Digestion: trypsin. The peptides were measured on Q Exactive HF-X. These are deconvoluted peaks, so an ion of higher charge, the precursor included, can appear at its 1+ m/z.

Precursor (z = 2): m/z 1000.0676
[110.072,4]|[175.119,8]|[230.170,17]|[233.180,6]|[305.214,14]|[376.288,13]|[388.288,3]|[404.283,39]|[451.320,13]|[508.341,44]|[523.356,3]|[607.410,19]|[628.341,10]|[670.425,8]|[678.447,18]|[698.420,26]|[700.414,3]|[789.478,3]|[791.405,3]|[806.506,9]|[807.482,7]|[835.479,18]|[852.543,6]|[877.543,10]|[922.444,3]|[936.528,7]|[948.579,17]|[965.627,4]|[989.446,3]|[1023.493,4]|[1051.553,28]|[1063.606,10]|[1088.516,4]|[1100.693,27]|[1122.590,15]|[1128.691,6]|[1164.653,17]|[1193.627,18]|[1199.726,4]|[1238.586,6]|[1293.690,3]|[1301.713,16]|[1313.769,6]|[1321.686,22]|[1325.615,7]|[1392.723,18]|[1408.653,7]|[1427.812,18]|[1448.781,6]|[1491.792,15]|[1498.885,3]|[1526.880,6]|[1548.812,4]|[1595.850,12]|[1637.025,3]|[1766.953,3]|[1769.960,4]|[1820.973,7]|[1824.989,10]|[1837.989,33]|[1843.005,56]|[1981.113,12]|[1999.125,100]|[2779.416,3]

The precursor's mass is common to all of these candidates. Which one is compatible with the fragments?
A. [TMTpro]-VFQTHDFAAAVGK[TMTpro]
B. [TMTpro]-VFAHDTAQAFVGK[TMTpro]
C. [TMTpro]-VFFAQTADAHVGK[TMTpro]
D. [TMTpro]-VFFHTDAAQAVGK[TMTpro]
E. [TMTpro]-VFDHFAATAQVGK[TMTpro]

Selected: D, [TMTpro]-VFFHTDAAQAVGK[TMTpro].

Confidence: near certain
Annotated peaks: imm(H) at 110.07 | cleaved tag at 305.21 | a1 at 376.29 | b1 at 404.28 | y1 at 451.32 | y2 at 508.34 | a2 at 523.36 | y3 at 607.41 | a3 at 670.43 | y4 at 678.45 | b3 at 698.42 | y5-NH3 at 789.48 | y5 at 806.51 | a4 at 807.48 | b4 at 835.48 | y6 at 877.54 | b5 at 936.53 | y7 at 948.58 | b6 at 1051.55 | y8 at 1063.61 | b7 at 1122.59 | y9 at 1164.65 | b8 at 1193.63 | a9 at 1293.69 | y10 at 1301.71 | b9 at 1321.69 | b10 at 1392.72 | y11 at 1448.78 | b11 at 1491.79 | b12 at 1548.81 | y12 at 1595.85 | precursor at 1999.13